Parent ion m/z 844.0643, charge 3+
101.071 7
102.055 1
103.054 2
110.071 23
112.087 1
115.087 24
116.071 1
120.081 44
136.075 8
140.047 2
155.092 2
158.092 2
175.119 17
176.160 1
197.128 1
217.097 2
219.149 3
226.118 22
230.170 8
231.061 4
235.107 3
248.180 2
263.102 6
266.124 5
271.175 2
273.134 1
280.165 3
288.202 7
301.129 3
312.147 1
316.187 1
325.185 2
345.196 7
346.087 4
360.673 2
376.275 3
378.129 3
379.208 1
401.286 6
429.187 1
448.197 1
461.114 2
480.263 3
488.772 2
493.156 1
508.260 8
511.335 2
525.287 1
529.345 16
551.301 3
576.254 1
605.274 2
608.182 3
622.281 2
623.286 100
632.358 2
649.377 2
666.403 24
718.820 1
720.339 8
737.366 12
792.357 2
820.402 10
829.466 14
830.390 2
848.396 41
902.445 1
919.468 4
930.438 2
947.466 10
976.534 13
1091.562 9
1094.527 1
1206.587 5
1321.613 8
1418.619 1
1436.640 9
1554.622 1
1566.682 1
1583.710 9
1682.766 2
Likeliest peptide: [TMT6plex]-DYDPQVFDDDDFYHQLLR
P(correct): 99%
PTMs: a TMT 6/10/11-plex tag on the N-terminus | Formula: C112[13C]4H161N26[15N]O37 | Calculated mass: 2529.1651 Da | Error: +2.3 ppm | Explained intensity: 87% | From protein: Protein AATF (NEMVEDRAFT_v1g168185, A7SA11) | Measured neutral mass: 2529.171 Da | Order not fixed by the main ion series: none
Peak assignments: 623.286 b3 | 120.081 imm(F) | 848.396 b5 | 666.403 y5 | 110.071 imm(H) | 226.118 int PQ | 175.119 y1 | 529.345 y4 | 829.466 y6 | 976.534 y7 | 820.402 a5 | 947.466 b6 | 1583.710 y12 | 1436.640 y11 | 1091.562 y8 | 136.075 imm(Y) | 720.339 b4 | 508.260 b2 | 230.170 whole tag | 1321.613 y10 | 345.196 b1 | 101.071 imm(Q) | 288.202 y2 | 401.286 y3 | 263.102 int FD | 266.124 int HQ | 1206.587 y9 | 346.087 int DDD | 919.468 a6 | 231.061 int DD | 301.129 int YH | 235.107 int FD-CO | 480.263 a2 | 378.129 int FDD | 325.185 int PQV | 461.114 int DDDD | 1682.766 y13 | 271.175 y2-NH3 | 605.274 b3-H2O | 930.438 b6-NH3 | 488.772 y7++ | 830.390 b5-H2O | 158.092 y1-NH3 | 792.357 y12++ | 649.377 y5-NH3 | 511.335 y4-H2O | 379.208 int HQL | 429.187 int YHQ | 493.156 int FDDD | 1566.682 y12-NH3 | 718.820 y11++ | 1418.619 y11-H2O | 273.134 int YH-CO | 576.254 int FYHQ | 112.087 imm(R-NH3) | 1094.527 b7 | 448.197 int FYH

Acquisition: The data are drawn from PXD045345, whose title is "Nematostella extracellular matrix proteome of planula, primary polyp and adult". The sample comes from Nematostella vectensis. The sample: material: decellularized mesoglea (extracellular matrix). Digestion of the proteins employed trypsin. The instrument in this experiment was Q Exactive.